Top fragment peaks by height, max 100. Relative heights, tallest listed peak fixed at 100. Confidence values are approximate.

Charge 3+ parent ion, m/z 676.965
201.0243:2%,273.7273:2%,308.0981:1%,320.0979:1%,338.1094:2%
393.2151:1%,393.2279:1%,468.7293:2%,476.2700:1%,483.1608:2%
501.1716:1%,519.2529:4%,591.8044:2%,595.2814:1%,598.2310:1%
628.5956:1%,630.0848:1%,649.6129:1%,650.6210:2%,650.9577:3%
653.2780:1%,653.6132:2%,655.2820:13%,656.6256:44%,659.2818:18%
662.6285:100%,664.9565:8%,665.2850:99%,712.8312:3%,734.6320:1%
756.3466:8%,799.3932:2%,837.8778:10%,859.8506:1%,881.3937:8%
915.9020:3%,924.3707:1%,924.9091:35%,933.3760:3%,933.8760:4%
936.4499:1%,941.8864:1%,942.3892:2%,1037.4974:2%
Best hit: [Carbamyl]-HSSYSC[Carbamidomethyl]QVTHEGHTVEK [high]
Formula: C83H125N27O31S; Explained intensity: 22%; Cleavages seen: 10 of 16; Order not shown by the fragments: C6-V8, E11-H13, T14-E16
Labelled peaks: 476.2700 y4; 799.3932 y7 +EGH; 936.4499 y8 +H; 468.7293 y8++; 1037.4974 y9 +T; 519.2529 y9++; 712.8312 y12++ +C[Carbamidomethyl]QV; 756.3466 y13++ +S; 837.8778 y14++ +Y; 881.3937 y15++ +S; 924.9091 y16++ +S; 941.8864 b16++; 915.9020 y16-H2O++; 933.3760 b16-NH3++; 933.8760 b16-NH3++ 13C; 942.3892 b16++ 13C

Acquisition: Cleavage enzyme: trypsin. Instrument: LTQ Orbitrap, CID.